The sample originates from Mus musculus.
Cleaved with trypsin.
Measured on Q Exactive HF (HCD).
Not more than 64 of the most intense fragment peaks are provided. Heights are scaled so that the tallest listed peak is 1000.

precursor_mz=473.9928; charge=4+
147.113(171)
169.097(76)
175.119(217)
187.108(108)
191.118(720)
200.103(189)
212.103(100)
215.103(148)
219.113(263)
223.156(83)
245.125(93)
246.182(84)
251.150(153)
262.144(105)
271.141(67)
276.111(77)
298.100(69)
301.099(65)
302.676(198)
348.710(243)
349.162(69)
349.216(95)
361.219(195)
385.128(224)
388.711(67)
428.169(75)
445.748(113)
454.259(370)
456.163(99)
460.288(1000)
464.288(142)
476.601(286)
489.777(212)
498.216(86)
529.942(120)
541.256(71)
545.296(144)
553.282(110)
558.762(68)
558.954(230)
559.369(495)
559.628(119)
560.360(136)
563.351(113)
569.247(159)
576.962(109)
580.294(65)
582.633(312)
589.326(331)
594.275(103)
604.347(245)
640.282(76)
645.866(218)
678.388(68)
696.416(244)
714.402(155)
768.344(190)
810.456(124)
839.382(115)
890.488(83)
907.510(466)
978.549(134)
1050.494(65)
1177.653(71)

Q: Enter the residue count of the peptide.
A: A total of 17 residues.

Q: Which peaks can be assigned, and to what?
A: 175.119: y1 +R | 361.219: y3 +VS | 460.288: y4 +V | 696.416: y6 +HV | 348.710: y6^2 | 810.456: y7 +N | 907.510: y8 +P | 454.259: y8^2 | 978.549: y9 +A | 489.777: y9^2 | 1177.653: y11 +AQ | 589.326: y11^2 | 645.866: y12^2 +L | 714.402: y13^2 +H | 476.601: y13^3 | 529.942: y14^3 +C(cam) | 558.954: y15^3 +S | 582.633: y16^3 +A | 219.113: b2 +FA | 245.125: y2-NH3 | 890.488: y8-NH3 | 445.748: y8-NH3^2 | 545.296: y10-NH3^2 | 191.118: a2 | 169.097: internal AP | 187.108: internal VS | 200.103: internal AQ | 212.103: internal PN | 223.156: internal HL-CO | 251.150: internal HL | 271.141: internal AQA | 349.162: internal PNH | 385.128: internal SC(cam)H | 456.163: internal ASC(cam)H | 498.216: internal SC(cam)HL

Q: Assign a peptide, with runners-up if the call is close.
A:
1. FASC(cam)HLAQAPNHVVVSR, near certain

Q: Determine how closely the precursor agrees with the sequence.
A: Calc. m/z 473.9942, error -2.9 ppm.

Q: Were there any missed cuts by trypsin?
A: Count: 0.

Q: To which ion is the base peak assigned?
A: The peak at m/z 460.288 is the ion y4, which here means the last 4 residues (VVSR), charge 1+.

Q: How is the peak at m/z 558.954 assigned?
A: Peak m/z 558.954 -> y15^3: the last 15 residues (SCHLAQAPNHVVVSR), charge 3+.